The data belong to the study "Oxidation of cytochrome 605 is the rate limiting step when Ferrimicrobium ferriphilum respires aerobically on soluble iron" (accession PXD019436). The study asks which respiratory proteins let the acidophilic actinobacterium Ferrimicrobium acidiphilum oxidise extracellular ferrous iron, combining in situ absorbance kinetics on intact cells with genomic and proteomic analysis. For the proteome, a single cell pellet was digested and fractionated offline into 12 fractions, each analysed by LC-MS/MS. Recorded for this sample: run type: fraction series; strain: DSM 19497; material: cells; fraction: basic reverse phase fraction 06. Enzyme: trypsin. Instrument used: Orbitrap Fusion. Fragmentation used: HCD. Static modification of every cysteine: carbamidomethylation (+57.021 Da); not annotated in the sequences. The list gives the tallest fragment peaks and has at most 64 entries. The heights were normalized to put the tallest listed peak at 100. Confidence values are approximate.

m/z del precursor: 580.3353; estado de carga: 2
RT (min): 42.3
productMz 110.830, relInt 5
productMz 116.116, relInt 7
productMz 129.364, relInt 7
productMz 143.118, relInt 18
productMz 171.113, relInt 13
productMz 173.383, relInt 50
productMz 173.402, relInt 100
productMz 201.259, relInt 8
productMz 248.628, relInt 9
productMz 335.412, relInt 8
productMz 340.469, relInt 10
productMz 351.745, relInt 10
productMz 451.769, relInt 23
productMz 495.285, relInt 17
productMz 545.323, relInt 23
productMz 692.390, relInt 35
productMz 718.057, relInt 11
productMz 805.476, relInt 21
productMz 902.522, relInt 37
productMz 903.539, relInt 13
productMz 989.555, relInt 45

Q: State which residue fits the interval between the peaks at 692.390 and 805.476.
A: The distance between the peaks is 113.086, which fits the residue mass of leucine or isoleucine (L/I), 113.084.

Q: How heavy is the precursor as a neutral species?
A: 1158.656 Da, obtained as 2 × (m/z − 1.00728).

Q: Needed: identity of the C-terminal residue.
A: R = arginine.

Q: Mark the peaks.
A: y4+ at 545.323 | y5+ at 692.390 | y6+ at 805.476 | y7+ at 902.522 | y7++ at 451.769 | y8+ at 989.555 | y8++ at 495.285 | b2+ at 171.113 | a2+ at 143.118

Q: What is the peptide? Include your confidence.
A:
1. AVSPLFWIAR (99%)